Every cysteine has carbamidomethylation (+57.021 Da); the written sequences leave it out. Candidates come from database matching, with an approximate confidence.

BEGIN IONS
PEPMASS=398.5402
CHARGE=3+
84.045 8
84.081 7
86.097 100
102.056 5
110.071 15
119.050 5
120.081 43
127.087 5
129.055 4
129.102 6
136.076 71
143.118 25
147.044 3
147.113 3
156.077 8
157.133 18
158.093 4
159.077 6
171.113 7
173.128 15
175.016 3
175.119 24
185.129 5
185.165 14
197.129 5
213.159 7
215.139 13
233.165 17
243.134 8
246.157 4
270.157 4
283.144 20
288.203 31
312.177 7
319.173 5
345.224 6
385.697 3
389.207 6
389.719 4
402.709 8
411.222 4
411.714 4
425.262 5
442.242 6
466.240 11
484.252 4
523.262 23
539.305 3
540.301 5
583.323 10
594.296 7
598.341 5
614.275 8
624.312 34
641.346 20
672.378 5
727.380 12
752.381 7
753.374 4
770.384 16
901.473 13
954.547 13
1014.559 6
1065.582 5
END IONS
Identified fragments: Imm-L/I = 86.097, Imm-Y = 136.076, Imm-F = 120.081, y5-NH3 = 624.312, y1 = 175.119, a2 = 283.144, y5 = 641.346, y6 = 770.384, Imm-H = 110.071, int IE-CO = 215.139, int IE = 243.134, Imm-E-H2O = 84.045, y2 = 312.177, y6-H2O = 752.381, int TG = 159.077, y7++ = 442.242, Imm-E = 102.056, y4 = 540.301, y1-NH3 = 158.093, y6++ = 385.697
Hits:
- YFIETGK(carb)HR [0.90]
Elemental formula: C54H80N16O15
Calculated monoisotopic mass: 1192.5989 Da
Explained intensity: 53%
Bonds covered: 6 of 8

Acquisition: The sample comes from Pseudomonas aeruginosa BWHPSA046. Sample details: strain: PAO1; material: total cell lysate; extract: streptavidin enrichment of desthiobiotin-clicked proteins. Digestion was done with trypsin. Instrument of acquisition: Q Exactive Plus. The peak lists were processed by MaxQuant, which moves fragments of known charge to their 1+ m/z.